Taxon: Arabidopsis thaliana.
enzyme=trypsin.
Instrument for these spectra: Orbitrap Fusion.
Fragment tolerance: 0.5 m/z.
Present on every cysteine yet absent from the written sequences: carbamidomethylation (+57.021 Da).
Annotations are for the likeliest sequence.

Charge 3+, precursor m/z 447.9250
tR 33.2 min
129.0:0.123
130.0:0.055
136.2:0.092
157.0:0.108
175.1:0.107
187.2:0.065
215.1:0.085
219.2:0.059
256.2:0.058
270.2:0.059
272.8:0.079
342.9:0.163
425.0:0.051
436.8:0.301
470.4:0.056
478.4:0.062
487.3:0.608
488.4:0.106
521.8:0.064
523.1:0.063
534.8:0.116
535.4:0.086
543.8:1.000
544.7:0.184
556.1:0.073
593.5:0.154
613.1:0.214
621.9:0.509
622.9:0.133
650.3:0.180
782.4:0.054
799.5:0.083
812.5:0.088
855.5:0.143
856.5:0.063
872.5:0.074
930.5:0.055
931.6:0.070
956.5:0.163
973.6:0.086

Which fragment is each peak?
175.1: y1, 272.8: y7(3+), 872.5: y8, 436.8: y8(2+), 973.6: y9, 487.3: y9(2+), 543.8: y10(2+), 593.5: y11(2+), 621.9: y12(2+), 157.0: b2, 256.2: b3, 470.4: b5, 855.5: y8-NH3, 956.5: y9-NH3, 478.4: y9-H2O(2+), 534.8: y10-H2O(2+), 129.0: a2, 856.5: y8-NH3+i

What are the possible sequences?
VGVLTGNAGEIRR
Confidence in the match: 0.99

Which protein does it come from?
Peroxidase 45 (PER45, Q96522), residues 307 to 319.

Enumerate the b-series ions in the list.
b2, b3 and b5.

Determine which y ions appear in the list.
y1, y7, y8, y9, y10, y11 and y12.